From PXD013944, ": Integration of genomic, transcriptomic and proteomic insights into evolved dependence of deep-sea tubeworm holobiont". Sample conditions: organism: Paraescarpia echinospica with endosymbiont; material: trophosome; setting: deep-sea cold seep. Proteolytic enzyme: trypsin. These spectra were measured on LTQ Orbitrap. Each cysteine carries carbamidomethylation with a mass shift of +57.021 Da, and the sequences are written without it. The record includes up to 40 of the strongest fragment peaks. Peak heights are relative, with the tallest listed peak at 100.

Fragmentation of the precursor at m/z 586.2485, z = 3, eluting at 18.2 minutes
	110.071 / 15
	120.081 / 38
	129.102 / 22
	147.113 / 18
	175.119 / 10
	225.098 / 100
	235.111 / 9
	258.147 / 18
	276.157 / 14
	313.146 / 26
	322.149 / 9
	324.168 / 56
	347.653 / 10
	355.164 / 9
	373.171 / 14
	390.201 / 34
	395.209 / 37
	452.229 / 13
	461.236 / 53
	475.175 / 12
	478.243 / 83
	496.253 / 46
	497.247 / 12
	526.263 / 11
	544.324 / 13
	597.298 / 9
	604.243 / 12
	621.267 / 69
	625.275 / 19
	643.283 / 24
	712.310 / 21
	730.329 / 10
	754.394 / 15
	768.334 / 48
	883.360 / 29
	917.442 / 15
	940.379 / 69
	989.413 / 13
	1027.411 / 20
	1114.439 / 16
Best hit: SHVATM[Oxidation]SSGDFCANEK
Confidence: secure
Chemical formula: C70H109N21O28S2; Error: +2.5 ppm; Matched intensity: 87%; Backbone bonds with an ion: 14 of 15; Order not shown by the fragments: S1-H2
Fragment matches: [(225.098, "b2"), (478.243, "b5-H2O"), (621.267, "y5"), (940.379, "y8"), (324.168, "b3"), (461.236, "y4"), (768.334, "y6"), (496.253, "b5"), (120.081, "Imm-F"), (395.209, "b4"), (390.201, "y3"), (883.360, "y7"), (313.146, "b6-H2O^2"), (643.283, "b6"), (129.102, "y1-H2O"), (712.310, "b7-H2O"), (1027.411, "y9"), (625.275, "b6-H2O"), (147.113, "y1"), (258.147, "y2-H2O"), (1114.439, "y10"), (110.071, "Imm-H"), (276.157, "y2"), (373.171, "y3-NH3"), (989.413, "b10"), (604.243, "y5-NH3"), (730.329, "b7"), (322.149, "b6^2")]